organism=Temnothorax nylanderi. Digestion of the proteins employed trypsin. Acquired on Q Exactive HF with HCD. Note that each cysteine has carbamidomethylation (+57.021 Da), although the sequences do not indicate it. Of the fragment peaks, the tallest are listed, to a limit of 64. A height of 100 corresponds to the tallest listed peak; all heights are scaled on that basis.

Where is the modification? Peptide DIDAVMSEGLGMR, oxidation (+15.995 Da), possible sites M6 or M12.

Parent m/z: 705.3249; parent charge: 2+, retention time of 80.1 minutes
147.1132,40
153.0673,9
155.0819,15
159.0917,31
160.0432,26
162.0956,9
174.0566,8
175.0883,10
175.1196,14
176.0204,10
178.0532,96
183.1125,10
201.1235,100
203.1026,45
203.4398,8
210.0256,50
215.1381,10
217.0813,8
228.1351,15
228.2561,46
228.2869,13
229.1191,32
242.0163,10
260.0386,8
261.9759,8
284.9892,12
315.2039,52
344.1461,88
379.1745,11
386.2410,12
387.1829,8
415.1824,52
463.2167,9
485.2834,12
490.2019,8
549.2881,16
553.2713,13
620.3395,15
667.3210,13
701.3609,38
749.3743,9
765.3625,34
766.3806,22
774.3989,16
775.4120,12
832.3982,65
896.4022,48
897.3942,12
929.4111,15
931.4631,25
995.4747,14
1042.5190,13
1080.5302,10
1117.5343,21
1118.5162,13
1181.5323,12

The modification is placed on M12, which gives DIDAVMSEGLGM(ox)R. ion(s): y3 at 379.1745, y5 at 549.2881 and y7 at 765.3625 | fits: M12 | does not fit: M6.

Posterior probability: 99%
Interpreted peaks: 175.12 is y1; 201.12 is a2; 228.14 is int. GLG; 229.12 is b2; 344.15 is b3; 379.17 is y3; 415.18 is b4; 485.28 is y5-CH4SO; 549.29 is y5; 701.36 is y7-CH4SO; 765.36 is y7; 832.40 is y8-CH4SO; 896.40 is y8; 995.47 is y9; 1117.53 is y11-CH4SO; 1181.53 is y11